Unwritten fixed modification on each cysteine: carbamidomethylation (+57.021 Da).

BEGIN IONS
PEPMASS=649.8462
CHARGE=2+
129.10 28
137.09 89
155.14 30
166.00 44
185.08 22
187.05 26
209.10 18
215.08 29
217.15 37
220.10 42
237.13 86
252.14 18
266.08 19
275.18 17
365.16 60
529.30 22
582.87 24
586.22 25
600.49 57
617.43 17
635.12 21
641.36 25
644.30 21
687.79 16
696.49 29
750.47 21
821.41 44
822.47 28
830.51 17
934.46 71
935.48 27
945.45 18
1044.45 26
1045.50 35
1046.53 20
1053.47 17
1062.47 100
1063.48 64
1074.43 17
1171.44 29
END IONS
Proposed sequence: VHQIAEEHGLR(+10)
Certainty: very strong, 99%
Other possibilities: none
Precursor error: +0.9 ppm
Cleavages seen: 6 of 10
Residues the ladder does not order: E6-L10
Matched peaks: 1062.47 [y9] | 237.13 [b2] | 934.46 [y8] | 1063.48 [y9 M+1] | 365.16 [b3] | 600.49 [y10^2] | 821.41 [y7] | 1045.50 [y9-NH3] | 822.47 [y7 M+1] | 935.48 [y8 M+1] | 1044.45 [y9-H2O] | 185.08 [y1] | 750.47 [y6] | 1046.53 [y9-NH3 M+1] | 209.10 [a2] | 275.18 [b5^2]

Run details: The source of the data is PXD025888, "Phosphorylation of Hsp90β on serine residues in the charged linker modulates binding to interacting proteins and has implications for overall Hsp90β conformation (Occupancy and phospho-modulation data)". The biological material was derived from Homo sapiens. The mass spectrometer was Orbitrap Fusion. Fragment masses are of low resolution, good to about 0.5 m/z.